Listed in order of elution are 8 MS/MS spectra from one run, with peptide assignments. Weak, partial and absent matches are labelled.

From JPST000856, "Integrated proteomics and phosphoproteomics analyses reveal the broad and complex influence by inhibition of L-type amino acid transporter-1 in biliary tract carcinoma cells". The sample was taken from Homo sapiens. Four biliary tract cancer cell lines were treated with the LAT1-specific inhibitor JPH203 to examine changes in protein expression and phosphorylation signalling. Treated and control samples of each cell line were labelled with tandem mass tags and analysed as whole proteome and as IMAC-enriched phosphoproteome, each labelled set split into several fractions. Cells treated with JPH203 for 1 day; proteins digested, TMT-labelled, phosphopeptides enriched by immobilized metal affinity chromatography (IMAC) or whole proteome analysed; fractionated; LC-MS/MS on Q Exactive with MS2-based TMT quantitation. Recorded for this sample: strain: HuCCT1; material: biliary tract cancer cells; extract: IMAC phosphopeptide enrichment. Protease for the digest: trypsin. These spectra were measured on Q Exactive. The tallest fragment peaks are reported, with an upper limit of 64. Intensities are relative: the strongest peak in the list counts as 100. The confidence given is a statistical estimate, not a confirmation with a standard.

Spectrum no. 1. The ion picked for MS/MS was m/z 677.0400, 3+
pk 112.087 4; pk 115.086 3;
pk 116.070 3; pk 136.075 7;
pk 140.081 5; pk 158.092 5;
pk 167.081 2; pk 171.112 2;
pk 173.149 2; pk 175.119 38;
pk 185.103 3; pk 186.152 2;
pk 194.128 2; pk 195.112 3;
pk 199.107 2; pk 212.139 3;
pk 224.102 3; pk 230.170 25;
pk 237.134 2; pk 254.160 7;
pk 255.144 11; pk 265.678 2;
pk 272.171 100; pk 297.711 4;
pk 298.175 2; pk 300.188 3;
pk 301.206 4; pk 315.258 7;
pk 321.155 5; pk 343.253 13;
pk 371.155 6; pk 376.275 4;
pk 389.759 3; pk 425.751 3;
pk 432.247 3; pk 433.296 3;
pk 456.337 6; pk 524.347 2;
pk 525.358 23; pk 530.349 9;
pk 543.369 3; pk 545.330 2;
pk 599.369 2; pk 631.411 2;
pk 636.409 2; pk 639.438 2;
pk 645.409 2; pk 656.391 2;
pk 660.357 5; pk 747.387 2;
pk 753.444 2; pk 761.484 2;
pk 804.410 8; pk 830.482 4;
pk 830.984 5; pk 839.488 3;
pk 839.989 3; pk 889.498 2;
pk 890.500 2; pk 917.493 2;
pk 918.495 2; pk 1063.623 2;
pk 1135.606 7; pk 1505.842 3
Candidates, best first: {"(tmt)-LLSPRPSLLT(ph)PTGDPR": "medium", "(tmt)-LLS(ph)PRPSLLTPTGDPR": "very low", "(tmt)-LLSPRPS(ph)LLTPTGDPR": "very low"}
The peaks do not settle the modification site.
What each peak is (top candidate):
112.087 imm R-NH3
158.092 y1-NH3+
171.112 internal-PT-CO
175.119 y1+
199.107 internal-PT
230.170 cleaved tag
254.160 y2-H2O+
255.144 y2-NH3+
272.171 y2+
298.175 internal-LSP
315.258 a1+
343.253 b1+
371.155 internal-PTGD
389.759 b5-H2O++
456.337 b2+
525.358 b3-H2O+
543.369 b3+
645.409 b10-H3PO4++
830.482 b14-H3PO4++
830.984 b14-H3PO4++ isotope
1135.606 y11-H3PO4+

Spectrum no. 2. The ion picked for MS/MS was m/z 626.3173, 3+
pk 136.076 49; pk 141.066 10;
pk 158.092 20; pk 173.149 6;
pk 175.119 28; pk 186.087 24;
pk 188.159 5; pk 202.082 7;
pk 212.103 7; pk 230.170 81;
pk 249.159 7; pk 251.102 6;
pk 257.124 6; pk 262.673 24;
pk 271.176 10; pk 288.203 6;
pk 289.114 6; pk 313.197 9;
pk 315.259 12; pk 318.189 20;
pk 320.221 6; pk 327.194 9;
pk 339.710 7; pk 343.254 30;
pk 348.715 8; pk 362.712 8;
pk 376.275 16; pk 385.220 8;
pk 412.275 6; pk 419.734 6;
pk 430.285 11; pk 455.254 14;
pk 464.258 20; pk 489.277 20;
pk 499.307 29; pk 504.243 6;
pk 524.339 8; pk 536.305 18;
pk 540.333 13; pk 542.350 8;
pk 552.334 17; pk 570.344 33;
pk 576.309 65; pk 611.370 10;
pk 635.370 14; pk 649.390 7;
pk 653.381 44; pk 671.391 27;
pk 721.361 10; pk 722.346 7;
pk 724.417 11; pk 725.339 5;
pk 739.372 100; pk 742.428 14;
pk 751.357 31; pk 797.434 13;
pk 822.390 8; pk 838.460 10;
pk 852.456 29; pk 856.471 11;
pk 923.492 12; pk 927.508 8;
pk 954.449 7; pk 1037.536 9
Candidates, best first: {"(tmt)-LSS(ph)ATANALYSSNLR": "fairly high", "(tmt)-LS(ph)SATANALYSSNLR": "very low"}
The peaks do not settle the modification site.
What each peak is (top candidate):
136.076 imm Y
158.092 y1-NH3+
175.119 y1+
186.087 internal-AN
202.082 internal-SN
230.170 cleaved tag
251.102 internal-YS
257.124 internal-ANA
271.176 y2-NH3+
288.203 y2+
289.114 internal-SSN
315.259 a1+
343.254 b1+
385.220 y3-NH3+
412.275 b2-H2O+
430.285 b2+
489.277 y4+
499.307 b3-H3PO4+
570.344 b4-H3PO4+
576.309 y5+
671.391 b5-H3PO4+
721.361 y6-H2O+
722.346 y6-NH3+
739.372 y6+
742.428 b6-H3PO4+
751.357 b5-H2O+
822.390 b6-H2O+
852.456 y7+
856.471 b7-H3PO4+
923.492 y8+
927.508 b8-H3PO4+
954.449 b7+
1037.536 y9+

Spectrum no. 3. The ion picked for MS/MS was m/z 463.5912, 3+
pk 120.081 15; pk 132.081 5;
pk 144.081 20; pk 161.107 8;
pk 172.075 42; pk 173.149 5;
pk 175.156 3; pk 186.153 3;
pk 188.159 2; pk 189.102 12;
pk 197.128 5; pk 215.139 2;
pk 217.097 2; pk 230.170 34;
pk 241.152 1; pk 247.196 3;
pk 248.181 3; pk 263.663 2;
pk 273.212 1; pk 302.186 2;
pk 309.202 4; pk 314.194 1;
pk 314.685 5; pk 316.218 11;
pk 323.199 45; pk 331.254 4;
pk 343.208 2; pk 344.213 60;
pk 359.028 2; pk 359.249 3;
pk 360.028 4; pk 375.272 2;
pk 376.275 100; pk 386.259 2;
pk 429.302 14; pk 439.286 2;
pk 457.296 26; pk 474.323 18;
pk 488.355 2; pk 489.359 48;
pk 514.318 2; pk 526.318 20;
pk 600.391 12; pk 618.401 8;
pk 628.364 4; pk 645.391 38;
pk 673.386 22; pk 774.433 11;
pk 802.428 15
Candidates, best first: {"(tmt)-NLS(ph)FEIK(tmt)": "high"}
What each peak is:
120.081 imm F
230.170 cleaved tag
316.218 a1+
344.213 b1+
359.249 y1-NH3+
376.275 y1+
429.302 a2+
439.286 b2-H2O+
457.296 b2+
489.359 y2+
526.318 b3-H3PO4+
600.391 y3-H2O+
618.401 y3+
673.386 b4-H3PO4+
802.428 b5-H3PO4+

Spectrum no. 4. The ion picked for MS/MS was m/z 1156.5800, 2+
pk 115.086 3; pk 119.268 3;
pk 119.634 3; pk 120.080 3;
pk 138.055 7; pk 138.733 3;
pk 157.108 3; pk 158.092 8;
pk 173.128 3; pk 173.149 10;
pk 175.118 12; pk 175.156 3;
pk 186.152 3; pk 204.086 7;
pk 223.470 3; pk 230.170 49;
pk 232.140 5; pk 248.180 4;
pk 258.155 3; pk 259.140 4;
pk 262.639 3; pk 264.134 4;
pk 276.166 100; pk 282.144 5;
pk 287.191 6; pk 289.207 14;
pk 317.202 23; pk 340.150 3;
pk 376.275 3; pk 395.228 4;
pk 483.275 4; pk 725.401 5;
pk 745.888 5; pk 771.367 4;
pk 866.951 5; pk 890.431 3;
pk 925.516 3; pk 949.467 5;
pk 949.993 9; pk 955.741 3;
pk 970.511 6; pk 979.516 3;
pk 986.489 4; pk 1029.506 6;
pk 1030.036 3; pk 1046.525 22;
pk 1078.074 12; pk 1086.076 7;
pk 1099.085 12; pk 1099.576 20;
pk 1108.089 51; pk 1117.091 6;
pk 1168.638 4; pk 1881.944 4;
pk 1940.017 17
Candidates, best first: {"(tmt)-SPS(ph)LESLSRPPSLGFGDTR": "medium", "(tmt)-S(ph)PSLESLSRPPSLGFGDTR": "very low", "(tmt)-SPSLES(ph)LSRPPSLGFGDTR": "very low"}
The peaks do not settle the modification site.
What each peak is (top candidate):
120.080 imm F
157.108 y1-H2O+
158.092 y1-NH3+
175.118 y1+
230.170 cleaved tag
258.155 y2-H2O+
259.140 y2-NH3+
264.134 internal-PPS-H2O
276.166 y2+
282.144 internal-PPS
289.207 a1+
317.202 b1+
395.228 internal-PPSL
483.275 b3-H3PO4+
725.401 b5-H3PO4+
925.516 b7-H3PO4+
949.467 y9+
1029.506 y10-NH3+
1046.525 y10+

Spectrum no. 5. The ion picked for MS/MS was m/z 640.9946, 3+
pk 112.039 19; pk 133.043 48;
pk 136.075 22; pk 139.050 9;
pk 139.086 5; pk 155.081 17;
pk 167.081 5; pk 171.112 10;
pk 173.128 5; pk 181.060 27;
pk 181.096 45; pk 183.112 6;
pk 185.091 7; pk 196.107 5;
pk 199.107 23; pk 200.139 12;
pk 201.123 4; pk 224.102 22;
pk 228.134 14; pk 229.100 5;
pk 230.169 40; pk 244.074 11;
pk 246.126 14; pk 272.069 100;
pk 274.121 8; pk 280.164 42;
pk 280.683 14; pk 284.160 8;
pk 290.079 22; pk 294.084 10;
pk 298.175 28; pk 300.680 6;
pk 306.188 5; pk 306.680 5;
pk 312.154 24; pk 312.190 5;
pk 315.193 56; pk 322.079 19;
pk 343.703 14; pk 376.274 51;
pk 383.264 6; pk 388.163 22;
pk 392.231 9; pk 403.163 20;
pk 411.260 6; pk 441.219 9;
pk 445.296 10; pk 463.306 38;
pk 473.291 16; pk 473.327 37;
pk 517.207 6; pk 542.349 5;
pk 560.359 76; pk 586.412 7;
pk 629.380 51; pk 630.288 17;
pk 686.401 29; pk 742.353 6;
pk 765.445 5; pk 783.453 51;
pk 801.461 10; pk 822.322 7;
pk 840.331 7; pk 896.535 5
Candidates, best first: {"(ac)-SC(cam)INLPTVLPGS(ph)PSK(tmt)": "high"}
What each peak is:
133.043 imm C(cam)
155.081 internal-PG
167.081 internal-PS-H2O
171.112 internal-PT-CO
173.128 internal-TV-CO
181.096 internal-PT-H2O
183.112 internal-TV-H2O
185.091 internal-PS
199.107 internal-PT
200.139 internal-IN-CO
201.123 internal-TV
228.134 internal-IN
230.169 cleaved tag
246.126 internal-C(cam)I-CO
272.069 b2-H2O+
274.121 internal-C(cam)I
280.164 internal-PTV-H2O
280.683 y3++
290.079 b2+
298.175 internal-PTV
312.190 internal-LPT
315.193 y4-H3PO4++
322.079 internal-PGS(ph)
343.703 y5-H3PO4++
376.274 y1+
388.163 internal-C(cam)IN
392.231 y6-H3PO4++
403.163 b3+
411.260 internal-LPTV
441.219 y6++
445.296 y2-H2O+
463.306 y2+
517.207 b4+
542.349 y3-H2O+
560.359 y3+
629.380 y4-H3PO4+
630.288 b5+
686.401 y5-H3PO4+
783.453 y6-H3PO4+
896.535 y7-H3PO4+

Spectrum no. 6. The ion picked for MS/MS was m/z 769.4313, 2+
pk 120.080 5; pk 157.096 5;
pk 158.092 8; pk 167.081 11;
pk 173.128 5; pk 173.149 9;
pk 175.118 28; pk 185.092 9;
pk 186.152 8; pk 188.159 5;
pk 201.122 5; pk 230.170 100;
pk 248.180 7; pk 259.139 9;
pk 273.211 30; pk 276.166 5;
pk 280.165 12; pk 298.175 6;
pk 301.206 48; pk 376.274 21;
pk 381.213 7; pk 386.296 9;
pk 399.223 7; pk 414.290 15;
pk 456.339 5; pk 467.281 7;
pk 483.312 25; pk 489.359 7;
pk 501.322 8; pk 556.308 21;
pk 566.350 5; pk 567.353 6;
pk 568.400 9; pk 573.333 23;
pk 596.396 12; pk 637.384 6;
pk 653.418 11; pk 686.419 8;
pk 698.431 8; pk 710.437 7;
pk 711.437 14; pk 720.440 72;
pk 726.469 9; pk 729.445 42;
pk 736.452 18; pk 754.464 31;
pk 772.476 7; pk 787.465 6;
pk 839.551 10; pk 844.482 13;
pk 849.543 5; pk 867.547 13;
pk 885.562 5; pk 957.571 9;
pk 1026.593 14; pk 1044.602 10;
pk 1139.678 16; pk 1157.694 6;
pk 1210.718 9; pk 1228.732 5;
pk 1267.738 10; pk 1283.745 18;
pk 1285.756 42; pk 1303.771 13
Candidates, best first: {"(tmt)-ALS(ph)LGTIPSLTR": "high"}
What each peak is:
157.096 internal-PS-CO
158.092 y1-NH3+
167.081 internal-PS-H2O
173.128 internal-SL-CO
175.118 y1+
185.092 internal-PS
201.122 internal-SL
230.170 cleaved tag
259.139 y2-NH3+
273.211 a1+
276.166 y2+
280.165 internal-IPS-H2O
298.175 internal-IPS
301.206 b1+
386.296 a2+
399.223 internal-TIPS
414.290 b2+
483.312 b3-H3PO4+
556.308 y5-NH3+
573.333 y5+
596.396 b4-H3PO4+
653.418 b5-H3PO4+
686.419 y6+
720.440 prec-H3PO4++
754.464 b6-H3PO4+
787.465 y7+
844.482 y8+
867.547 b7-H3PO4+
957.571 y9+
1026.593 y10-H3PO4+
1139.678 y11-H3PO4+

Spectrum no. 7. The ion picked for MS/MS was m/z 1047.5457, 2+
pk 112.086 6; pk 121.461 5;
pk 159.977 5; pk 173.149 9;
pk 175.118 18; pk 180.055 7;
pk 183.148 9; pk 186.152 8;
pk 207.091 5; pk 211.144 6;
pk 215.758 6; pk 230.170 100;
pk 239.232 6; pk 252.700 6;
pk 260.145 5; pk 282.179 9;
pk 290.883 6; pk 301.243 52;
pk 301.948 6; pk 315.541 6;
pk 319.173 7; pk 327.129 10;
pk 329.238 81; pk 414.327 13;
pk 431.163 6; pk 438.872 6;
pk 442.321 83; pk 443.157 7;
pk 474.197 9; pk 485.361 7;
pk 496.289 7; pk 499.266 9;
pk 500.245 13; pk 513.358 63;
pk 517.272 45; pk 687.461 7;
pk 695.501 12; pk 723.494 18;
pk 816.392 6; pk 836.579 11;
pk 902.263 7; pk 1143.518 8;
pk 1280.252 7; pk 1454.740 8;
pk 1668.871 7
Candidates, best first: {"(tmt)-VLAPILPDNFST(ph)PTGSR": "medium", "(tmt)-VLAPILPDNFS(ph)TPTGSR": "very low"}
The peaks do not settle the modification site.
What each peak is (top candidate):
112.086 imm R-NH3
175.118 y1+
183.148 internal-PI-CO
211.144 internal-PI
230.170 cleaved tag
282.179 internal-LAP
301.243 a1+
319.173 y3+
327.129 internal-PDN
329.238 b1+
414.327 a2+
442.321 b2+
474.197 internal-PDNF
485.361 a3+
499.266 y5-H2O+
500.245 y5-NH3+
513.358 b3+
517.272 y5+
695.501 a5+
723.494 b5+
836.579 b6+

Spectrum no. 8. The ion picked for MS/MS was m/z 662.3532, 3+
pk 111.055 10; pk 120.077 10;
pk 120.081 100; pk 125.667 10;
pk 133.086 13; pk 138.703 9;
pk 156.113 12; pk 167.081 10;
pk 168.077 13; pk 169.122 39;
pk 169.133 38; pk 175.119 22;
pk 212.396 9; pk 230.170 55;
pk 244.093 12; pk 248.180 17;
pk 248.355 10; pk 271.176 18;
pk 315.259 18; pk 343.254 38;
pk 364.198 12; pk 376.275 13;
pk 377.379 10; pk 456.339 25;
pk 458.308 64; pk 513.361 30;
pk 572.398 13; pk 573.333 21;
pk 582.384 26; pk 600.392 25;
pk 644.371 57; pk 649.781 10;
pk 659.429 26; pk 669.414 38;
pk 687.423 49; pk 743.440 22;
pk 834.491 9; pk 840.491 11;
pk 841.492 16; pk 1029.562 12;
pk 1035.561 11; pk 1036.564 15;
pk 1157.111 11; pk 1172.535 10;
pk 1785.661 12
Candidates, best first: {"(tmt)-LLGSSFS(ph)SGPVADGIIR": "low", "(tmt)-LLGSSFSS(ph)GPVADGIIR": "low"}
The peaks do not settle the modification site.
What each peak is (top candidate):
120.081 imm F
175.119 y1+
230.170 cleaved tag
244.093 internal-ADG
271.176 y2-NH3+
315.259 a1+
343.254 b1+
456.339 b2+
458.308 y4+
513.361 b3+
572.398 a4+
573.333 y5+
582.384 b4-H2O+
600.392 b4+
644.371 y6+
659.429 a5+
669.414 b5-H2O+
687.423 b5+
743.440 y7+
834.491 b6+
840.491 y8+